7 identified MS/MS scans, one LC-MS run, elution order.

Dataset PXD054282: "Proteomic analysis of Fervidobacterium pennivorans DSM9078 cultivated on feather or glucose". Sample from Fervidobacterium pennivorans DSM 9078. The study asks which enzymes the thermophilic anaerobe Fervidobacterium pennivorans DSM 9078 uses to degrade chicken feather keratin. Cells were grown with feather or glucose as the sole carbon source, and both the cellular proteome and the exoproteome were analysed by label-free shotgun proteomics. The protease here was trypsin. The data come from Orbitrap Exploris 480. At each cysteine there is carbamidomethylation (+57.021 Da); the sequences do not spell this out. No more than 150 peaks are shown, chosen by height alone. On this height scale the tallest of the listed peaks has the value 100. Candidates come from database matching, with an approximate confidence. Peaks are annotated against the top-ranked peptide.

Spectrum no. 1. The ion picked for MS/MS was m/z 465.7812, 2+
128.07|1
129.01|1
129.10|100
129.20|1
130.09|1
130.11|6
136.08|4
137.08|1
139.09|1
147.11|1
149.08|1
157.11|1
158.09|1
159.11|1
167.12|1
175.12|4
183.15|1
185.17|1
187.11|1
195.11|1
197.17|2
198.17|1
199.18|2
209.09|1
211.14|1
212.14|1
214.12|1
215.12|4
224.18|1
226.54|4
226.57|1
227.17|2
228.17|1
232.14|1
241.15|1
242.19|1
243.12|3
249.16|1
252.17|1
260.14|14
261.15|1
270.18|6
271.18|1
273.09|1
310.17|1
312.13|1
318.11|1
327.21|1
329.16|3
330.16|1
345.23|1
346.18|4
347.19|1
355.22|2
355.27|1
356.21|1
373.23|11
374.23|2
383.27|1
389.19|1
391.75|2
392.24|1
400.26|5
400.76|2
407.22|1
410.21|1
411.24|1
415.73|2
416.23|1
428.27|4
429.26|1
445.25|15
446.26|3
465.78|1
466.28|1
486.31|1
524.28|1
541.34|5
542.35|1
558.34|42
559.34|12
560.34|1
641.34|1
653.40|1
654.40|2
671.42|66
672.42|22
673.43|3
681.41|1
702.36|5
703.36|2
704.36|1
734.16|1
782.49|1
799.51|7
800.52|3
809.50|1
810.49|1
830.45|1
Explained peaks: y1 +R 175.12; y2 +G 232.14; y3 +N 346.18; y4 +V 445.25; y5 +I 558.34; y6 +I 671.42; y7 +K 799.51; y7++ 400.26; b2 +MK 260.14; b3 +I 373.23; b4 +I 486.31; y1-H2O 157.11; y1-NH3 158.09; y3-NH3 329.16; y7-NH3 782.49; y7-NH3++ 391.75; b2-NH3 243.12; b3-H2O 355.22; b6-H2O 681.41; a3 345.23; p++ 465.78; internal II-CO 199.18; internal VN 214.12; internal II 227.17; internal KI 242.19; internal KII 355.27; b2 isotope 261.15; y3-NH3 isotope 330.16; y3 isotope 347.19; b3 isotope 374.23; y7++ isotope 400.76; y4 isotope 446.26; y5 isotope 559.34; y5 2nd isotope 560.34; y6 isotope 672.42; y6 2nd isotope 673.43; y7 isotope 800.52
Best match: MKIIVNGR
Confidence: high, 99%
Modified residues: none; Theoretical neutral mass: 929.5481 Da; Precursor error: -0.2 ppm; Bond coverage: 7 of 7

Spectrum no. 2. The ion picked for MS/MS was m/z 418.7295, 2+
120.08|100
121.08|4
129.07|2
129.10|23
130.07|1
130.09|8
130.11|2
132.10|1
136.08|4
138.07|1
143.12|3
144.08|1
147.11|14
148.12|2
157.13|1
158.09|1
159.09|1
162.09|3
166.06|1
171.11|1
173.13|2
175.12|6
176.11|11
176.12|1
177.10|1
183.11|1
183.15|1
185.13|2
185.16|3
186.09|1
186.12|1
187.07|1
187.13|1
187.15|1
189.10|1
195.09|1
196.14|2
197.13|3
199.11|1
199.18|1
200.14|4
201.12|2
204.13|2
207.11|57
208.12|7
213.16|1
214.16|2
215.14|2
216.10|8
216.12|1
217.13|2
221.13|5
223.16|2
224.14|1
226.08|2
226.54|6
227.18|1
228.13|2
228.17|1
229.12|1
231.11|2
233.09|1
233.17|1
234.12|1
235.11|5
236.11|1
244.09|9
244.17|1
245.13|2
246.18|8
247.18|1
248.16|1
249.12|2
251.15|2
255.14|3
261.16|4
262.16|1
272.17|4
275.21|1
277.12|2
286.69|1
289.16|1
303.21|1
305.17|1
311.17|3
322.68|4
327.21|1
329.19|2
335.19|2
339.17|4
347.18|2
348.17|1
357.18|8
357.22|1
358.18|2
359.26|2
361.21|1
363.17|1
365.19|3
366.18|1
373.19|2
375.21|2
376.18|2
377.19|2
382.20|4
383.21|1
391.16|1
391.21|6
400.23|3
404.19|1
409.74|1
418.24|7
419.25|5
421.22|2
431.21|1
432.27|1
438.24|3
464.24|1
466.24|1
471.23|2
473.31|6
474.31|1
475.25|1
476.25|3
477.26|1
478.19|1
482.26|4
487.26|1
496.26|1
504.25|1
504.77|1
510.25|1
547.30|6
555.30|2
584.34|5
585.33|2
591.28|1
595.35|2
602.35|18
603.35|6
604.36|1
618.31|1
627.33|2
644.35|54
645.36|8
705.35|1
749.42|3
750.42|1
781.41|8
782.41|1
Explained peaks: y1 +K 147.11; y2 +V 246.18; y3 +I 359.26; y4 +N 473.31; y5 +E 602.35; y6 +F 749.42; y6++ 375.21; b2 +SF 235.11; b4 +EN 478.19; b5 +I 591.28; y1-H2O 129.10; y1-NH3 130.09; y2-H2O 228.17; y5-H2O 584.34; a2 207.11; internal IV-CO 185.16; internal NI-CO 200.14; internal IV 213.16; internal EN-CO 216.10; internal EN-H2O 226.08; internal NI 228.13; internal EN 244.09; internal FE-CO 249.12; internal FE 277.12; internal ENI-H2O 339.17; internal ENI 357.18; internal FEN 391.16; Imm-F 120.08; Imm-F isotope 121.08; y1-H2O isotope 130.11; y1 isotope 148.12; a2 isotope 208.12; b2 isotope 236.11; y2 isotope 247.18; internal ENI isotope 358.18; y4 isotope 474.31; y5 isotope 603.35; y5 2nd isotope 604.36; y6 isotope 750.42
Best match: SFENIVK
Confidence: high, 99%
Modified residues: none; Theoretical neutral mass: 835.4440 Da; Precursor error: +0.6 ppm; Bond coverage: 6 of 6

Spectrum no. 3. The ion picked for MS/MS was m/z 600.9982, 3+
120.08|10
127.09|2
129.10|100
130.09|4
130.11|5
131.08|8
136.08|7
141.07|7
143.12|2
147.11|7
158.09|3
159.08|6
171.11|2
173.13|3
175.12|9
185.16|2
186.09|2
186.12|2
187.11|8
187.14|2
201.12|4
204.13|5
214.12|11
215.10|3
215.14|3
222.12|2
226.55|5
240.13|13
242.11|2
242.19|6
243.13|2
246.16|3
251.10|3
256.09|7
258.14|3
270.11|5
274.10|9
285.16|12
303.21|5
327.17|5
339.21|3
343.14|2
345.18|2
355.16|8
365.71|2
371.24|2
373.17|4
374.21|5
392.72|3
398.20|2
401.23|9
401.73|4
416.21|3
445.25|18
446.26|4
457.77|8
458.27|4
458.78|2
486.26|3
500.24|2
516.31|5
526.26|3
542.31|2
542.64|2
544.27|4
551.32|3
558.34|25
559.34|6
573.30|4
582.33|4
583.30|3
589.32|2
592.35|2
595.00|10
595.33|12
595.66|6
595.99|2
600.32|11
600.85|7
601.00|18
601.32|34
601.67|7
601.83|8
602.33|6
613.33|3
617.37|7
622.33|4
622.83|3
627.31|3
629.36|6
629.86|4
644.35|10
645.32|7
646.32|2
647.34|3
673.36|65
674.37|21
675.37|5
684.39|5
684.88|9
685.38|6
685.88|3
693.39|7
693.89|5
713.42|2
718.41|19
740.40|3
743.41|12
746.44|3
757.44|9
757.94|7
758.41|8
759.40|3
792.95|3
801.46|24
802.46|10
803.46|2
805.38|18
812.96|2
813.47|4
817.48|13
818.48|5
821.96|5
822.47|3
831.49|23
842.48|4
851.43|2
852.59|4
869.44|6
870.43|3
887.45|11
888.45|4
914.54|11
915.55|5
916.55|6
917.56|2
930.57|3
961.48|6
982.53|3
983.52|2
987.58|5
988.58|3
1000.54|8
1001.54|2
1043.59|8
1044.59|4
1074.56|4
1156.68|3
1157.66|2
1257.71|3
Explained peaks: y1 +R 175.12; y2 +A 246.16; y3 +Q 374.21; y4 +A 445.25; y5 +L 558.34; y6 +D 673.36; y7 +K 801.46; y7++ 401.23; y8 +L 914.54; y8++ 457.77; y9 +E 1043.59; y10 +L 1156.68; y11 +T 1257.71; y11++ 629.36; y12++ +Q 693.39; y13++ +K 757.44; y14++ +E 821.96; b2 +GT 159.08; b4 +EK 416.21; b5 +Q 544.27; b6 +T 645.32; b8 +LE 887.45; b9 +L 1000.54; b11++ +KD 622.33; y1-NH3 158.09; y7-NH3++ 392.72; y12-H2O++ 684.39; y12-NH3++ 684.88; y14-H2O++ 812.96; b2-H2O 141.07; b3-H2O 270.11; b4-H2O 398.20; b5-H2O 526.26; b6-H2O 627.31; b7-H2O 740.40; b8-H2O 869.44; b9-H2O 982.53; b11-H2O++ 613.33; a2 131.08; p-H2O+++ 595.00; p+++ 601.00; internal EK-H2O 240.13; internal LK 242.19; internal LE 243.13; internal EK 258.14; y7++ isotope 401.73; y4 isotope 446.26; y8++ isotope 458.27; y8++ 2nd isotope 458.78; y5 isotope 559.34; p-H2O+++ isotope 595.33; p-H2O+++ 2nd isotope 595.66; p-H2O+++ 3rd isotope 595.99; b11++ isotope 622.83; y11++ isotope 629.86; b6 isotope 646.32; y6 isotope 674.37; y6 2nd isotope 675.37; y12-NH3++ isotope 685.38; y12-NH3++ 2nd isotope 685.88; y12++ isotope 693.89; y13++ isotope 757.94; y7 isotope 802.46; y7 2nd isotope 803.46; y14++ isotope 822.47; b8 isotope 888.45; y8 isotope 915.55; b9-H2O isotope 983.52; b9 isotope 1001.54; y9 isotope 1044.59
Best match: GTEKQTLELKDLAQAR
Confidence: high, 99%
Modified residues: none; Theoretical neutral mass: 1799.9741 Da; Precursor error: -0.8 ppm; Bond coverage: 14 of 15

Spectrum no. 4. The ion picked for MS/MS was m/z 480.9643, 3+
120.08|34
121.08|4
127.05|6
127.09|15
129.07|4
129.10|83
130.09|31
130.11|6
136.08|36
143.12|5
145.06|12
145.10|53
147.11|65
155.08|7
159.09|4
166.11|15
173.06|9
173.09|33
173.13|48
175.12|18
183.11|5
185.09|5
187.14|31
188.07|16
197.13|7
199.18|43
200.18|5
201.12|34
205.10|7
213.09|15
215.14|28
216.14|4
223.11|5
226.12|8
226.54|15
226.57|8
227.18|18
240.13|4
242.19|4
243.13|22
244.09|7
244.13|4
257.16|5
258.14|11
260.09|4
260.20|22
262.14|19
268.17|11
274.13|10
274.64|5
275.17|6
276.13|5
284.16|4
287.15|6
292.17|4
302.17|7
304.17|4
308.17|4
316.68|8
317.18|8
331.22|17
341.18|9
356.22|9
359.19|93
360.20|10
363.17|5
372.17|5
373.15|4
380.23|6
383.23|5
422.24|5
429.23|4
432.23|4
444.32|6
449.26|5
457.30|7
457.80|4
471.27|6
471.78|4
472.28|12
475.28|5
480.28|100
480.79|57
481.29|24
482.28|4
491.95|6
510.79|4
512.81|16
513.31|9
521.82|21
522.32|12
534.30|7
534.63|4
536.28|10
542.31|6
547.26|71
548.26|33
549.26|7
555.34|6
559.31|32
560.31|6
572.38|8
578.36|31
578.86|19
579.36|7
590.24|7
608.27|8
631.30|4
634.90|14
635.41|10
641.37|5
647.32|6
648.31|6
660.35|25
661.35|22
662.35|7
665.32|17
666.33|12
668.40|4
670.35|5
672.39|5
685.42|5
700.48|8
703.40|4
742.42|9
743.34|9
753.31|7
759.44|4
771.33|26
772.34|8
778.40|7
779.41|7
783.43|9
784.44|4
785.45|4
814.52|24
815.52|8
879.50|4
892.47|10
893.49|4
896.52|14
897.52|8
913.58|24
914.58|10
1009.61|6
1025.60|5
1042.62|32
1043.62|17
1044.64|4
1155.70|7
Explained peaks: y1 +K 147.11; y2 +L 260.20; y3++ +I 187.14; y4 +A 444.32; y5 +Q 572.38; y6 +K 700.48; y7 +N 814.52; y8 +V 913.58; y8++ 457.30; y9 +E 1042.62; y9++ 521.82; y10 +I 1155.70; y10++ 578.36; y11++ +L 634.90; y12++ +T 685.42; b2 +AT 173.09; y1-H2O 129.10; y1-NH3 130.09; y2-H2O 242.19; y9-NH3 1025.60; y9-H2O++ 512.81; b2-H2O 155.08; b3-H2O 268.17; a2 145.10; internal LIE 356.22; y1-H2O isotope 130.11; y8++ isotope 457.80; y9++ isotope 522.32; y10++ isotope 578.86; y10++ 2nd isotope 579.36; y11++ isotope 635.41; y7 isotope 815.52; y8 isotope 914.58; y9 isotope 1043.62
Best match: ATLIEVNKQAILK
Confidence: high, 99%
Modified residues: none; Theoretical neutral mass: 1439.8712 Da; Precursor error: -0.1 ppm; Bond coverage: 12 of 12
Likely co-fragmented peptide: FRQDIIENFQK (3+), giving y2 275.17; b2 304.17; y3 422.24; b3 432.23; y4 536.28; b4 547.26; b5 660.35; y5 665.32; y6 778.40

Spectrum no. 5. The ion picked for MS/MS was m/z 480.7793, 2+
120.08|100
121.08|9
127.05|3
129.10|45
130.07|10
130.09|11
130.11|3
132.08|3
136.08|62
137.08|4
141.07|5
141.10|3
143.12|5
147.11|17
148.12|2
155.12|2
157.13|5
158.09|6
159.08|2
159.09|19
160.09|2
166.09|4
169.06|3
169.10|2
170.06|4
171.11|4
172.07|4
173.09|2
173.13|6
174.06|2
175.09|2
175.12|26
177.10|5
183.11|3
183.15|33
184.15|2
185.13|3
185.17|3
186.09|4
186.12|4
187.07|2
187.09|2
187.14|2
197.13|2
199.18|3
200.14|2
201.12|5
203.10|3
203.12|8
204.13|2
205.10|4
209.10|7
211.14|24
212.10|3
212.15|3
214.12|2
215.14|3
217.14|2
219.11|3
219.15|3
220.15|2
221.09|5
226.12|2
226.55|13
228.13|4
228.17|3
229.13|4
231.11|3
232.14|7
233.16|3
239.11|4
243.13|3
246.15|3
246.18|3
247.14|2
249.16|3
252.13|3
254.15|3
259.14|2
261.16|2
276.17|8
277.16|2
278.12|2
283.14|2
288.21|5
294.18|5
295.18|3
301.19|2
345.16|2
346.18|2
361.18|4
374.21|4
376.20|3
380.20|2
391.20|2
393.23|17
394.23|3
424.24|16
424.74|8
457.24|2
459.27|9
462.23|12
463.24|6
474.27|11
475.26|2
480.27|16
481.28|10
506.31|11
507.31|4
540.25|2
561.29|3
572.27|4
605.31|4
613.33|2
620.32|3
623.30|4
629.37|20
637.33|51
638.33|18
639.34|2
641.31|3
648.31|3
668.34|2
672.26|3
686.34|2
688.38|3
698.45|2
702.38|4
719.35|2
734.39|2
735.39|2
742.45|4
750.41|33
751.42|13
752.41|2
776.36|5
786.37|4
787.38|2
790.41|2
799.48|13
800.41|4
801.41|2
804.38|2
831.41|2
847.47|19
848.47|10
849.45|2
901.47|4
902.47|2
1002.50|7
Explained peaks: y1 +R 175.12; y2 +G 232.14; y3 +E 361.18; y4 +L 474.27; y5 +Y 637.33; y6 +L 750.41; y7 +P 847.47; y7++ 424.24; b2 +IP 211.14; y1-NH3 158.09; y4-NH3 457.24; y4-NH3++ 229.13; a2 183.15; internal PLY 374.21; Imm-Y 136.08; Imm-Y isotope 137.08; a2 isotope 184.15; b2 isotope 212.15; y7++ isotope 424.74; y4 isotope 475.26; y5 isotope 638.33; y5 2nd isotope 639.34; y6 isotope 751.42; y7 isotope 848.47
Best match: IPLYLEGR
Confidence: high, 99%
Modified residues: none; Theoretical neutral mass: 959.5440 Da; Precursor error: +0.0 ppm; Bond coverage: 7 of 7
Likely co-fragmented peptide: MVAHTTYMIFAR (3+), giving b2 231.11; y2 246.15; y3 393.23; y4 506.31; y6 800.41; y8 1002.50

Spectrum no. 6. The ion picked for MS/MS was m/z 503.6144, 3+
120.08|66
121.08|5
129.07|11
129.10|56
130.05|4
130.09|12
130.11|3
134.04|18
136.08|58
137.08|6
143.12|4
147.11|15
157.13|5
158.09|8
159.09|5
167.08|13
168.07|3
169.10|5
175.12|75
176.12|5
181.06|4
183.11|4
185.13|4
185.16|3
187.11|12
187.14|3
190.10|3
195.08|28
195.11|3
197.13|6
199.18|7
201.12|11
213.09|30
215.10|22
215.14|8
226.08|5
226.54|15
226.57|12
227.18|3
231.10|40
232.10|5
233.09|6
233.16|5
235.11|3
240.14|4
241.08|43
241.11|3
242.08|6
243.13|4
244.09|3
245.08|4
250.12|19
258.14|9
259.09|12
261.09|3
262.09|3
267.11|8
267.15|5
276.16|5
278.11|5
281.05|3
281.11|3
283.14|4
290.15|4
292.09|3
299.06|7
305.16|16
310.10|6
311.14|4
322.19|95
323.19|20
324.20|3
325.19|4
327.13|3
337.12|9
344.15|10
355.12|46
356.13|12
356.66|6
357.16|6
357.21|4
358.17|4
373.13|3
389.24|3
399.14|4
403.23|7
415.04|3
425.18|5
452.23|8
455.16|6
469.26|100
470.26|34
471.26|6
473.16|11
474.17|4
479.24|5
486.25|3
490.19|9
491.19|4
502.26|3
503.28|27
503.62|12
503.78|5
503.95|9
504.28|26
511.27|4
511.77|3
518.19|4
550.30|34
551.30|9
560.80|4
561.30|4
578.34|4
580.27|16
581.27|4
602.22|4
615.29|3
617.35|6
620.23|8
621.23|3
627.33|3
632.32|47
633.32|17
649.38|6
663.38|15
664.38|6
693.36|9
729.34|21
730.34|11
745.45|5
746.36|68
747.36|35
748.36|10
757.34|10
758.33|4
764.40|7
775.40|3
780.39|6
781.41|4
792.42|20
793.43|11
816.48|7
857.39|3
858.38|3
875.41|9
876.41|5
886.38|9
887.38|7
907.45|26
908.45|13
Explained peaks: y1 +K 147.11; y2 +E 276.16; y3 +I 389.24; y5 +EV 617.35; y6 +K 745.45; y7 +A 816.48; b2 +HE 267.11; b5 +LAE 580.27; b6 +I 693.36; b7 +A 764.40; b9++ +KE 511.27; b10++ +V 560.80; y1-H2O 129.10; y1-NH3 130.09; y2-H2O 258.14; p+++ 503.62; y1-H2O isotope 130.11; b9++ isotope 511.77; b10++ isotope 561.30; b5 isotope 581.27
Best match: HELAEIAKEVIEK
Confidence: fairly high, 90%
Modified residues: none; Theoretical neutral mass: 1507.8246 Da; Precursor error: -2.1 ppm; Bond coverage: 9 of 12
Likely co-fragmented peptide: VDEIFIDR (2+), giving y1 175.12; b2 215.10; y2 290.15; b3 344.15; y3 403.23; y4 550.30; y5 663.38; y6 792.42; y7 907.45

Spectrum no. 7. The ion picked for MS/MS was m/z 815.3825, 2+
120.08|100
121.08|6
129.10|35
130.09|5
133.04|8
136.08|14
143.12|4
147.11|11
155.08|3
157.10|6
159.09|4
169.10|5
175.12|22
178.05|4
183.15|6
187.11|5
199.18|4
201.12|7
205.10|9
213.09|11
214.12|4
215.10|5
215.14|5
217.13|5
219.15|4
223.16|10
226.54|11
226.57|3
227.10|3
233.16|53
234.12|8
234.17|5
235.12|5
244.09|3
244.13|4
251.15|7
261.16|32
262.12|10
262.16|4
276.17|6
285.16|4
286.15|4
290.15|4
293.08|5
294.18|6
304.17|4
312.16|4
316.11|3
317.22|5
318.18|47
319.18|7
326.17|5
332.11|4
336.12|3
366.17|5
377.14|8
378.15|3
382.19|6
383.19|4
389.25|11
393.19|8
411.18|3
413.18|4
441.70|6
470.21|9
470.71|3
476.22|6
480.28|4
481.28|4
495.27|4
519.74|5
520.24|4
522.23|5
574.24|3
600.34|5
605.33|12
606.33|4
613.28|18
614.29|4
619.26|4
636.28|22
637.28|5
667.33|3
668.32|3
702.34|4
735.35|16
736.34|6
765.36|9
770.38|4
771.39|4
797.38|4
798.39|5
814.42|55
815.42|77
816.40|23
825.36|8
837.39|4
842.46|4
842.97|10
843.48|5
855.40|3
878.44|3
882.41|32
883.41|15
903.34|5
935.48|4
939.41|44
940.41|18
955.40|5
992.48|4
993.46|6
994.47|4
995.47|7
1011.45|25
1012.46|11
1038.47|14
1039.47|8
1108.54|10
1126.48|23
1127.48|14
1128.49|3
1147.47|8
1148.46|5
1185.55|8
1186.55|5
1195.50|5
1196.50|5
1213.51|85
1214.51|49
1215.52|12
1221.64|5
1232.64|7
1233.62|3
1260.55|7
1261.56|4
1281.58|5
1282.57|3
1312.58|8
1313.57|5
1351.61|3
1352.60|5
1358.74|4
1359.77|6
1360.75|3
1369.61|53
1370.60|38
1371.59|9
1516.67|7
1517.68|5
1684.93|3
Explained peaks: y1 +R 175.12; y3 +SM 393.19; y4 +E 522.23; y5 +N 636.28; y6 +V 735.35; y7 +F 882.41; y8 +E 1011.45; y9 +D 1126.48; y10 +S 1213.51; y11 +V 1312.58; y12 +G 1369.61; y13 +F 1516.67; b2 +IF 261.16; b3 +G 318.18; y5-NH3 619.26; y10-H2O 1195.50; a2 233.16; internal GV-CO 129.10; internal GV 157.10; internal VS-H2O 169.10; internal VS 187.11; internal FG 205.10; internal VN 214.12; internal NE 244.09; internal GVS 244.13; internal FGV 304.17; internal SDE 332.11; Imm-F 120.08; Imm-F isotope 121.08; a2 isotope 234.17; b2 isotope 262.16; b3 isotope 319.18; y5 isotope 637.28; y7 isotope 883.41; y8 isotope 1012.46; y9 isotope 1127.48; y9 2nd isotope 1128.49; y10-H2O isotope 1196.50; y10 isotope 1214.51; y10 2nd isotope 1215.52; y12 isotope 1370.60; y13 isotope 1517.68
Best match: IFGVSDEFVNESMR
Confidence: high, 99%
Modified residues: none; Theoretical neutral mass: 1628.7505 Da; Precursor error: -0.0 ppm; Bond coverage: 12 of 13
Likely co-fragmented peptide: VDEATCIGCGVCENLCPDVFK (3+), giving y1 147.11; b2 215.10; y2 294.18; y5 605.33; y6 765.36; y7 878.44; y8 992.48